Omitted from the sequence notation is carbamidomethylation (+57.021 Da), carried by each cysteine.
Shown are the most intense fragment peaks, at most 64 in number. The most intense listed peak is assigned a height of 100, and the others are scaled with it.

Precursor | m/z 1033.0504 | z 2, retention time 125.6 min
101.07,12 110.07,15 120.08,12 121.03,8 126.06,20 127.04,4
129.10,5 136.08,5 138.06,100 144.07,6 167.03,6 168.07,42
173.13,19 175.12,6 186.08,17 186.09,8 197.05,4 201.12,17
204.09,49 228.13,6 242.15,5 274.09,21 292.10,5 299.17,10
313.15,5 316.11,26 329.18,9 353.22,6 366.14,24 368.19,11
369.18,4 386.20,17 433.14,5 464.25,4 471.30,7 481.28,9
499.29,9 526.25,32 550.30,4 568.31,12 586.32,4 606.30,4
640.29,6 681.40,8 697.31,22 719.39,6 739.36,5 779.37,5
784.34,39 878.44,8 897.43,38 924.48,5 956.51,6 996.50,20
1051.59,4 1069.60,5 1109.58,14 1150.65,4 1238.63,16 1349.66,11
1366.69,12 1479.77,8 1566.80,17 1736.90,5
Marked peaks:
- 316.11: y2
- 526.25: y4
- 640.29: y5
- 697.31: y6
- 784.34: y7
- 897.43: y8
- 996.50: y9
- 1109.58: y10
- 1238.63: y11
- 1366.69: y12
- 1479.77: y13
- 1566.80: y14
- 1736.90: y16
- 201.12: b2
- 329.18: b3
- 386.20: b4
- 499.29: b5
- 586.32: b6
- 956.51: b9
- 1069.60: b10
- 1349.66: y12-NH3
- 924.48: y17-NH3^2+
- 368.19: b4-H2O
- 369.18: b4-NH3
- 481.28: b5-H2O
- 568.31: b6-H2O
- 681.40: b7-H2O
- 1051.59: b10-H2O
- 1150.65: b11-H2O
- 173.13: a2
- 471.30: a5
- 186.09: internal QG
- 228.13: internal VQ
- 242.15: internal LQ
- 299.17: internal QGL
- 101.07: immonium Q
- 110.07: immonium H
Match: TVQGLSLQELVLSGNPLHC (prob. 0.99)
Explained intensity: 55% | Protein match: High affinity nerve growth factor receptor (NTRK1, P04629) | Protein positions: 134-152 | Species: Homo sapiens | Order taken from the database: T1-V2, P16-L17, H18-C19

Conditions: The sample was taken from Homo sapiens. The sample: strain: SH-SY5Y; material: cells; genotype: tetracycline-inducible TrkA expression, induced; treatment: NGF, unstimulated control (SILAC mix); method: Q Exactive, triple SILAC labelling; extract: TrkA interactome pull-down; silac time points: 0, 5, 10 min. Fragmentation was done with HCD.